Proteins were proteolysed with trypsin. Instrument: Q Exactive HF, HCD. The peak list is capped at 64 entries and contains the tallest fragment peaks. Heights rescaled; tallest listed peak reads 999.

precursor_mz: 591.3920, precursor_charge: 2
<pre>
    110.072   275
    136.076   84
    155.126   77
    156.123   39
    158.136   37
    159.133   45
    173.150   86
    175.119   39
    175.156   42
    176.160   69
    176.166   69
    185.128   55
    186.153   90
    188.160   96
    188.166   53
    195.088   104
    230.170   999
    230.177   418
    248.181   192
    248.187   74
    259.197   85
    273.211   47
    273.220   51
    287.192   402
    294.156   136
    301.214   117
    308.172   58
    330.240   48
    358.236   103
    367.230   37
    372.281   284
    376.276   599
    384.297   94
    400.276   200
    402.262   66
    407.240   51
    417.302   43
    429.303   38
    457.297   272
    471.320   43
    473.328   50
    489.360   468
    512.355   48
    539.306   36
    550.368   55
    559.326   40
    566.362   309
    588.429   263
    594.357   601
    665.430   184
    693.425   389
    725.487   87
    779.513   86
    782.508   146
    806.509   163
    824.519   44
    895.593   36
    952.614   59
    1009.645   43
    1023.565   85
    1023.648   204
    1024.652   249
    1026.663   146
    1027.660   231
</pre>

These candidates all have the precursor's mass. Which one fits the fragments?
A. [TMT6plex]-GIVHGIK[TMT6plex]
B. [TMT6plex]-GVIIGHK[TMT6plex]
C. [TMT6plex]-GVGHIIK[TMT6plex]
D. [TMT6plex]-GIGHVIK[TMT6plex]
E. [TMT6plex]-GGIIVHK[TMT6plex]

[TMT6plex]-GIGHVIK[TMT6plex], option D. The number of matched b and y ions is 8 for A, 4 for B, 6 for C, 12 for D and 6 for E.

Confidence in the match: confident
Assignments: whole tag = 230.170 | b4 = 594.357 | y1 = 376.276 | y2 = 489.360 | b1 = 287.192 | b5 = 693.425 | a4 = 566.362 | a2 = 372.281 | imm. H = 110.072 | b3 = 457.297 | y3 = 588.429 | b2 = 400.276 | a5 = 665.430 | b6 = 806.509 | y5 = 782.508 | int GHV = 294.156 | int GH = 195.088 | y4 = 725.487 | a1 = 259.197 | int IGH = 308.172 | int IGHV = 407.240 | a3 = 429.303 | y6 = 895.593